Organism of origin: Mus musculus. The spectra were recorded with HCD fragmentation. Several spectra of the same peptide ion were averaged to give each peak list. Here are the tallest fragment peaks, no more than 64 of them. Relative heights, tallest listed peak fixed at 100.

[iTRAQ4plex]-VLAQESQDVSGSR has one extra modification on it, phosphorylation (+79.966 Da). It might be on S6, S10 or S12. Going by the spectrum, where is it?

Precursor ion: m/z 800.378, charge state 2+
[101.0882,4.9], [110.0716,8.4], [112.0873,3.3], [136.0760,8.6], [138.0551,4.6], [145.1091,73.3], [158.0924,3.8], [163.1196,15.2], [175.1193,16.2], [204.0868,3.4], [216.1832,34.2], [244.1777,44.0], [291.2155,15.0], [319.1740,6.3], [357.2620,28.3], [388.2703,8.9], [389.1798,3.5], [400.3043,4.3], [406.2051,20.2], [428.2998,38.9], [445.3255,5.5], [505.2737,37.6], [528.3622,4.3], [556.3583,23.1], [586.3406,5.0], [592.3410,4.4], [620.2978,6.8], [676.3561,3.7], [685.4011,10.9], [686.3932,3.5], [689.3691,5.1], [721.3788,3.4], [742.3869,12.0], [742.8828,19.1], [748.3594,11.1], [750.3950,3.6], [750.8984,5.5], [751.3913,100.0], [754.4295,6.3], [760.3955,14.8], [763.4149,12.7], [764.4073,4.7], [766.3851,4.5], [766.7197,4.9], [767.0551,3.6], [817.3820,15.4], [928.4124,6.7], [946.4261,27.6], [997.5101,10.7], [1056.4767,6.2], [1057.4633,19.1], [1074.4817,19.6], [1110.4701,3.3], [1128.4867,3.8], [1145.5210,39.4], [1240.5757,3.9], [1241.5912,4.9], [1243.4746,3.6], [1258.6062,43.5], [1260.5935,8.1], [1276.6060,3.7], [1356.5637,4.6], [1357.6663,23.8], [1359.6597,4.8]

It is S6, and not S10, that fits y4 at 406.2051, y5 at 505.2737 and y7 at 748.3594. On the basis of y4 at 406.2051, y5 at 505.2737 and y7 at 748.3594, the site that fits is S6, not S12. The site turns out to be S6: [iTRAQ4plex]-VLAQES[Phospho]QDVSGSR.

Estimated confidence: 0.99
Ion assignments:
imm(R-NH3) 112.0873
intact tag 145.1091
y1-NH3 158.0924
y1 175.1193
a1 216.1832
b1 244.1777
y3 319.1740
b2 357.2620
y4-NH3 389.1798
a3 400.3043
y4 406.2051
b3 428.2998
y5 505.2737
a4 528.3622
b4 556.3583
y6 620.2978
b5 685.4011
b5 iso1 686.3932
y7 748.3594
p-H3PO4++ 751.3913
b6-H3PO4 754.4295
y8-H3PO4 817.3820
y9-H3PO4 946.4261
b8-H3PO4 997.5101
y10-H3PO4 1074.4817
y11-H3PO4 1145.5210
y12-H3PO4 1258.6062